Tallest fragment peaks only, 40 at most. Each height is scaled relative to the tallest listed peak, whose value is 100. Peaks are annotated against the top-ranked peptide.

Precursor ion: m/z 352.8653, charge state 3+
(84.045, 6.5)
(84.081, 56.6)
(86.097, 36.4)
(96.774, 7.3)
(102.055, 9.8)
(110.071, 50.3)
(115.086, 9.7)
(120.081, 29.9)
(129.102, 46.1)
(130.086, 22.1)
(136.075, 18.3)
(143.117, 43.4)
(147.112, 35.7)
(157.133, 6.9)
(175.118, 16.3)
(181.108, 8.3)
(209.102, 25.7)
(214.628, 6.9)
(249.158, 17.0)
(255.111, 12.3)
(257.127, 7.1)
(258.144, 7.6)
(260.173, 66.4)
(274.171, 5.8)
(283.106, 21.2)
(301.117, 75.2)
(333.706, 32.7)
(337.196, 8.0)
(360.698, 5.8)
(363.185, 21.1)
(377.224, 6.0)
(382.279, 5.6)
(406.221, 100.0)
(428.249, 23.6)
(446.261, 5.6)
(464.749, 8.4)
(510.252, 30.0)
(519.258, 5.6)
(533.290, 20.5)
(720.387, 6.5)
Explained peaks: 147.11 = y(1), 363.19 = y(3), 510.25 = y(4), 720.39 = y(6), 360.70 = y(6) 2+, 209.10 = b(2), 337.20 = b(3), 274.17 = b(5) 2+, 129.10 = y(1)-H2O, 130.09 = y(1)-NH3, 258.14 = y(2)-H2O, 181.11 = a(2), 84.05 = immonium E-H2O, 84.08 = immonium K-NH3, 86.10 = immonium L/I, 102.06 = immonium E, 110.07 = immonium H, 120.08 = immonium F
Ranked matches:
#1 HAKPLFSEK [99%]
Backbone bonds with an ion: 5 of 8 | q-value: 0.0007 | Neutral mass: 1055.574 Da | Residues the ladder does not order: H1-A2, P4-L5, S7-E8

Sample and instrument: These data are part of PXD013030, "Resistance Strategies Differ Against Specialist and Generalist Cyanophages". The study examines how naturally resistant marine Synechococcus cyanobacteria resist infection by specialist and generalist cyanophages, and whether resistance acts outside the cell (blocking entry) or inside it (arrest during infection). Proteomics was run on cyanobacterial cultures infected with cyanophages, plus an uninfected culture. Conditions of this sample: organism: Synechococcus; treatment: cyanophage infection. For digestion, trypsin was used. Spectra from Q Exactive, fragmentation method HCD.